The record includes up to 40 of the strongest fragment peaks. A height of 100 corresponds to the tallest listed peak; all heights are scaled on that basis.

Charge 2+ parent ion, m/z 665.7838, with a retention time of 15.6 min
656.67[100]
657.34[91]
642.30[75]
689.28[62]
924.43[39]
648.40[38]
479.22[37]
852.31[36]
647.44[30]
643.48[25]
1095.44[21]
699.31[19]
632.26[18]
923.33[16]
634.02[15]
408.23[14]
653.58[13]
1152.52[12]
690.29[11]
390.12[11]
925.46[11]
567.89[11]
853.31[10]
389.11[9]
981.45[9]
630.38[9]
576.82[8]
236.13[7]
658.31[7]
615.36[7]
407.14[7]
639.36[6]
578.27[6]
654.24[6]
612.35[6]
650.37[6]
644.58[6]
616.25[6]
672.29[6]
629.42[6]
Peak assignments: 236.13 is y2+; 407.14 is y4+; 632.26 is y6+; 689.28 is y7+; 852.31 is y8+; 923.33 is y9+; 408.23 is b5+; 479.22 is b6+; 642.30 is b7+; 699.31 is b8+; 924.43 is b10+; 981.45 is b11+; 1095.44 is b12+; 1152.52 is b13+; 576.82 is b13++; 389.11 is y4-H2O+; 615.36 is y6-NH3+; 672.29 is y7-NH3+; 390.12 is y4-NH3+ or b5-H2O+; 656.67 is precursor-H2O++; 643.48 is b7+ isotope; 690.29 is y7+ isotope; 853.31 is y8+ isotope; 925.46 is b10+ isotope
Best candidate: GGGHVAYGPQGNGC(cam)
Est. probability: 99%
Elemental formula: C54H79N19O19S; Calculated mass: 1329.5520 Da; Precursor mass error: +0.8 ppm; Backbone bonds with an ion: 8 of 13; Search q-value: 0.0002; Neutral mass: 1329.553 Da; Order not fixed by the main ion series: G1-V5, P9-Q10

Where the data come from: Instrument = Orbitrap Fusion ETD; fragmentation = CID. Fragment tolerance: 0.5 m/z. Source: synthetic peptides.